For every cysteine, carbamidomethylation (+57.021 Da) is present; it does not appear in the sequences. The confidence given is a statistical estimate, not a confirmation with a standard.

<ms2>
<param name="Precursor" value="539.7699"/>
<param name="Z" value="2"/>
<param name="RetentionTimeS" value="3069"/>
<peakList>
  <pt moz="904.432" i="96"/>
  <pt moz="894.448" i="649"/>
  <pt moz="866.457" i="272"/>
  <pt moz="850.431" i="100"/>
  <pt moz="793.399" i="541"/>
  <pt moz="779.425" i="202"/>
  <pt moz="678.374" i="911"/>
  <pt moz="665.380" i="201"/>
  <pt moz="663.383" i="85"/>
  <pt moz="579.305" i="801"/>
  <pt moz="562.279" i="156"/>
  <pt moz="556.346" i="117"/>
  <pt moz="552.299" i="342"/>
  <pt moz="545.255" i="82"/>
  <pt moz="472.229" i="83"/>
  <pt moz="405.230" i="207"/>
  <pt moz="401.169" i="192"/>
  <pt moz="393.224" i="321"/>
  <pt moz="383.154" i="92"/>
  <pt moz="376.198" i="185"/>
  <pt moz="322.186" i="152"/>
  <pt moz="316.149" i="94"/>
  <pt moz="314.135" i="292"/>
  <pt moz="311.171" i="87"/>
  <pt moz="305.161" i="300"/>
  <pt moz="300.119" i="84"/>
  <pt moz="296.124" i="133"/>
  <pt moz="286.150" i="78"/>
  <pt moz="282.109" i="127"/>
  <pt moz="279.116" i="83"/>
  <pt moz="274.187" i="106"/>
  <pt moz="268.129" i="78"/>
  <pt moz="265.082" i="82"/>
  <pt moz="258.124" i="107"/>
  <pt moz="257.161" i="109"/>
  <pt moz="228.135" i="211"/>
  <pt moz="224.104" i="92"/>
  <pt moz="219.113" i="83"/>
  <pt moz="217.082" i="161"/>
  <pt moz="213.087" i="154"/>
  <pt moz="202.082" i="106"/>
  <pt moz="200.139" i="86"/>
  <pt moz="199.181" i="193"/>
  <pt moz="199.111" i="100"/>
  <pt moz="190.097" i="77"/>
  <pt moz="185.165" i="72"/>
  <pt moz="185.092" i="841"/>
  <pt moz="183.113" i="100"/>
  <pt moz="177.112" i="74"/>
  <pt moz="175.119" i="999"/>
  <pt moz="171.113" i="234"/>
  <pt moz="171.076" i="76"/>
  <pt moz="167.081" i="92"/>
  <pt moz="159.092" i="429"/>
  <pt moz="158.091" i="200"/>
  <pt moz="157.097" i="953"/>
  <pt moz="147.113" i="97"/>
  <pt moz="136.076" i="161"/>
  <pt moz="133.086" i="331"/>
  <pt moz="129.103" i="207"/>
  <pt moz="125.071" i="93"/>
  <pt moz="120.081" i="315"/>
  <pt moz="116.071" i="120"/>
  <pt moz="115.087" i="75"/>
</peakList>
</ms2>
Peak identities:
175.119,y1 +R
322.186,y2 +F
393.224,y3 +A
579.305,y4 +W
678.374,y5 +V
793.399,y6 +D
894.448,y7 +T
185.092,b2 +SP
401.169,b4 +TD
158.091,y1-NH3
305.161,y2-NH3
376.198,y3-NH3
562.279,y4-NH3
167.081,b2-H2O
268.129,b3-H2O
383.154,b4-H2O
157.097,a2
217.082,int TD
219.113,int AF
258.124,int WA
296.124,int PTD-H2O
314.135,int PTD
316.149,int TDV
120.081,imm. F
159.092,imm. W
Peptide call: SPTDVWAFR (almost certain, 99%)
Formula: C50H71N13O14 | Theoretical neutral mass: 1077.5243 Da | Error: +0.8 ppm | Matched intensity: 64% | Cleavages seen: 7 of 8 | Residues whose order the peaks leave open: S1-P2

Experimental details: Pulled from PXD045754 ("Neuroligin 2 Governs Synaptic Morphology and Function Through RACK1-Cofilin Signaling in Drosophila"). The analysed material came from Drosophila melanogaster. Sample conditions: extract: affinity pull-down. Digestion protease: trypsin. MS/MS on Q Exactive, fragmentation by HCD.